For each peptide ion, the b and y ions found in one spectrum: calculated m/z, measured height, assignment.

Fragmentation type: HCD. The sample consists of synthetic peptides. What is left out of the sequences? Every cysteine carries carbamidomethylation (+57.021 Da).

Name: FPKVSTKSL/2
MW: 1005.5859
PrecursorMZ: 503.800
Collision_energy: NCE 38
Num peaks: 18
132.102 64 y1
219.134 100 y2
245.128 46 b2
347.229 40 y3
373.223 39 b3
381.740 27 y7++
394.737 7 b7++
430.266 63 y8++
438.253 14 b8++
448.277 16 y4
472.292 45 b4
535.309 58 y5
559.324 16 b5
634.377 72 y6
660.372 22 b6
762.472 65 y7
788.466 12 b7
859.525 26 y8

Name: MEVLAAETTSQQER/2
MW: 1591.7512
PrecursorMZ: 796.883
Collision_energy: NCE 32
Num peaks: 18
175.119 18 y1
261.090 100 b2
304.162 4 y2
360.159 63 b3
432.220 5 y3
473.243 7 b4
525.247 1 y9++
544.280 8 b5
560.279 7 y4
615.317 2 b6
647.311 16 y5
748.358 21 y6
849.406 45 y7
978.449 52 y8
1049.486 81 y9
1120.523 80 y10
1233.607 34 y11
1332.675 9 y12

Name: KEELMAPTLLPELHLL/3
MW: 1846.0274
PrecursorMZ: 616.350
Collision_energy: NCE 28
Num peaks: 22
132.102 13 y1
245.186 10 y2
361.216 42 y6++
382.245 8 y3
387.187 1 b3
417.758 6 y7++
450.728 3 b8++
495.329 6 y4
500.271 3 b4
507.270 4 b9++
563.812 2 b10++
573.350 3 y10++
624.372 3 y5
631.312 5 b5
702.349 21 b6
721.424 100 y6
834.508 10 y7
859.974 3 y15++
900.450 17 b8
947.592 3 y8
1013.534 29 b9
1126.618 5 b10

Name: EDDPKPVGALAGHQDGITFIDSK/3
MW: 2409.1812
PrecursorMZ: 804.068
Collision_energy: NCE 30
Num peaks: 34
147.113 11 y1
234.145 51 y2
349.172 21 y3
360.104 5 b3
462.256 9 y4
609.324 15 y5
630.815 19 y11++
644.320 7 b13++
659.325 8 y12++
694.844 6 y13++
708.349 8 b14++
710.372 10 y6
751.386 2 y14++
765.863 6 b15++
781.373 3 b7
794.374 5 b16++
815.415 15 y16++
850.916 9 b17++
880.477 15 y8
901.439 6 b18++
913.476 100 y18++
974.974 3 b19++
995.504 15 y9
1022.515 2 b10
1026.050 6 y20++
1031.516 3 b20++
1089.029 9 b21++
1093.552 6 b11
1123.563 12 y10
1132.545 3 b22++
1150.574 8 b12
1260.622 5 y11
1317.643 8 y12
1388.680 2 y13

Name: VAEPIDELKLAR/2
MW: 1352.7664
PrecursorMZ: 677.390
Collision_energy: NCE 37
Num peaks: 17
171.113 79 b2
175.119 25 y1
246.156 15 y2
300.155 9 b3
359.240 23 y3
365.235 3 y6++
422.748 15 y7++
479.290 12 y8++
487.335 30 y4
527.816 66 y9++
600.419 36 y5
729.462 48 y6
844.489 95 y7
957.573 31 y8
1054.625 100 y9
1183.668 10 y10
1254.705 7 y11

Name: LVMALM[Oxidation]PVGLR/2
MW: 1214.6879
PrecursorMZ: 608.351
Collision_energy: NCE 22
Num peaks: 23
175.119 3 y1
213.160 37 b2
288.203 1 y2
344.200 11 b3
344.694 1 y6++
345.224 8 y3
401.236 5 y7++
415.237 14 b4
436.755 3 y8++
444.293 1 y4
502.275 100 y9++
528.321 9 b5
541.346 53 y5
551.809 11 y10++
675.357 19 b6
688.381 25 y6
801.465 22 y7
871.478 3 b8
872.502 24 y8
928.499 1 b9
1003.543 48 y9
1041.583 1 b10
1102.611 1 y10

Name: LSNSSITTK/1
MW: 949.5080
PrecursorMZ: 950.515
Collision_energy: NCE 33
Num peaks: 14
147.113 18 y1
201.123 11 b2
248.160 19 y2
315.166 17 b3
349.208 100 y3
402.198 27 b4
462.292 39 y4
489.230 27 b5
549.324 24 y5
602.314 11 b6
636.356 23 y6
703.362 11 b7
750.399 25 y7
837.431 15 y8

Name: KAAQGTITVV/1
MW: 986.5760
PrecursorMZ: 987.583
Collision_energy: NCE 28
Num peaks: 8
399.235 11 b4
456.257 6 b5
557.304 21 b6
670.388 76 b7
717.414 7 y7
771.436 43 b8
788.451 6 y8
870.504 100 b9

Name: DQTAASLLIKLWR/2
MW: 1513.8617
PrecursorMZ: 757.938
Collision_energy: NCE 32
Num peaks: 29
175.119 17 y1
244.093 98 b2
345.140 38 b3
361.198 23 y2
414.776 2 y6++
416.178 16 b4
471.318 3 y7++
474.282 32 y3
487.215 14 b5
514.834 13 y8++
521.301 1 b10++
550.353 14 y9++
574.247 7 b6
585.872 19 y10++
602.377 54 y4
636.395 35 y11++
687.331 6 b7
700.425 9 y12++
715.461 50 y5
800.415 6 b8
828.545 69 y6
913.499 2 b9
941.629 41 y7
1028.661 100 y8
1099.699 96 y9
1154.678 4 b11
1170.736 64 y10
1271.783 59 y11
1340.757 1 b12